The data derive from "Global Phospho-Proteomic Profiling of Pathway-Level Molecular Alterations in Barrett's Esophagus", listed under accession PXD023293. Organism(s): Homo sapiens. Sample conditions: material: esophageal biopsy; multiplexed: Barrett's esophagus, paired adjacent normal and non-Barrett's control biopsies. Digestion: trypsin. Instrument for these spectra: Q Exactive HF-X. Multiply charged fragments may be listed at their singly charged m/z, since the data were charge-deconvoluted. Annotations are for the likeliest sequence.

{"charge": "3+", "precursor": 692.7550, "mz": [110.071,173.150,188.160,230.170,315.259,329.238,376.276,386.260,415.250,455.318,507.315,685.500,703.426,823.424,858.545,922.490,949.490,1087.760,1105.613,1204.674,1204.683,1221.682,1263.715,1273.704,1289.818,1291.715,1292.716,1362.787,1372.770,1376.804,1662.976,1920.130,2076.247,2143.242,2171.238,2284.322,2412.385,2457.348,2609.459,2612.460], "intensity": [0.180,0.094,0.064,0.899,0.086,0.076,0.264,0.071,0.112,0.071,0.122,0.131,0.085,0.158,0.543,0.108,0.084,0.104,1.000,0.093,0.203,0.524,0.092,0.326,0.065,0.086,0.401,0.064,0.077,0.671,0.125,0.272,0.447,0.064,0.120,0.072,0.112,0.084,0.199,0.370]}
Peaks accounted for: y1 = 376.276 | y5 = 1087.760 | y7 = 1289.818 | a1 = 315.259 | parent = 2076.247 | whole tag = 230.170
Interpretation: (+229.16)-ITVEDSDK(+229.16)QLLK(+229.16)
How sure: high
Alternatives: none
Chemical formula: C84[13C]12H165N18[15N]3O28
Calculated mass: 2075.2447 Da
Precursor mass error: -0.7 ppm
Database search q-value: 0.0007
From protein: Mitochondrial disaggregase (CLPB, Q9H078)
Residues: 651-662
Organism: Homo sapiens
Precursor neutral mass: 2075.243 Da